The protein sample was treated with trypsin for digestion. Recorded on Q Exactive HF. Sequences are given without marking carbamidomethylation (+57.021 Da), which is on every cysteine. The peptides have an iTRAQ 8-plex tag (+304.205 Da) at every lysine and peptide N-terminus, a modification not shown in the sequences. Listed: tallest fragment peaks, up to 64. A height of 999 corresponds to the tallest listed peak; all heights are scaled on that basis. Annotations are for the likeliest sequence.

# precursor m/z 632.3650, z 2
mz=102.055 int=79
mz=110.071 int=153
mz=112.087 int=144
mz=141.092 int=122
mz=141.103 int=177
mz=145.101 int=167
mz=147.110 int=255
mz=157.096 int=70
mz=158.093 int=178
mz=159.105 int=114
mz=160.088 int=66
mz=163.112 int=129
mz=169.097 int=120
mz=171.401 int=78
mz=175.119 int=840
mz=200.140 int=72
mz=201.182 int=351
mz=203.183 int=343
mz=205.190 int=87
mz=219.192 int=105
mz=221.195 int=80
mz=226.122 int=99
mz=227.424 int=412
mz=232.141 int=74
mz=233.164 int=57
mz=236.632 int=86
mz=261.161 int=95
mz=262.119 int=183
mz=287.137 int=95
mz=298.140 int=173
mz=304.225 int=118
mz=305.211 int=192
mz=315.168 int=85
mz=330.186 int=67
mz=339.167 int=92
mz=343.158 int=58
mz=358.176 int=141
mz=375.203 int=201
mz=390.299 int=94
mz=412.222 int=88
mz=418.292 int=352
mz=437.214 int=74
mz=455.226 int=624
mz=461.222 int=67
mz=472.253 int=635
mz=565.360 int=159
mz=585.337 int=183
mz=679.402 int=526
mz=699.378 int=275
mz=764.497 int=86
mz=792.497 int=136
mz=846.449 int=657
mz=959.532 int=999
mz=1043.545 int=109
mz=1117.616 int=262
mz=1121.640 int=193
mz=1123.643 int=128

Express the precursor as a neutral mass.
1262.715 Da; that is (m/z − 1.00728) times 2.

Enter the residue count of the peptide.
Number of residues: 8.

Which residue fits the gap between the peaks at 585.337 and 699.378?
They sit 114.041 apart, and that matches asparagine (N) (residue mass 114.043).

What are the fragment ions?
175.119 (y1 +R) | 375.203 (y3 +AE) | 472.253 (y4 +P) | 236.632 (y4^2+) | 585.337 (y5 +I) | 699.378 (y6 +N) | 846.449 (y7 +F) | 418.292 (b1 +L) | 565.360 (b2 +F) | 679.402 (b3 +N) | 792.497 (b4 +I) | 158.093 (y1-NH3) | 287.137 (y2-NH3) | 358.176 (y3-NH3) | 455.226 (y4-NH3) | 390.299 (a1) | 764.497 (a4) | 141.103 (PA-CO internal) | 169.097 (PA internal) | 262.119 (FN internal) | 298.140 (PAE internal) | 102.055 (Imm-E) | 112.087 (Imm-R-NH3) | 305.211 (cleaved tag)

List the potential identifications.
LFNIPAER
Confidence in the match: 90%

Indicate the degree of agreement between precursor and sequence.
The deviation from the calculated m/z of 632.3718 is -10.7 ppm.

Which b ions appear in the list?
b1, b2, b3 and b4.

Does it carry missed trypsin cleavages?
No missed sites.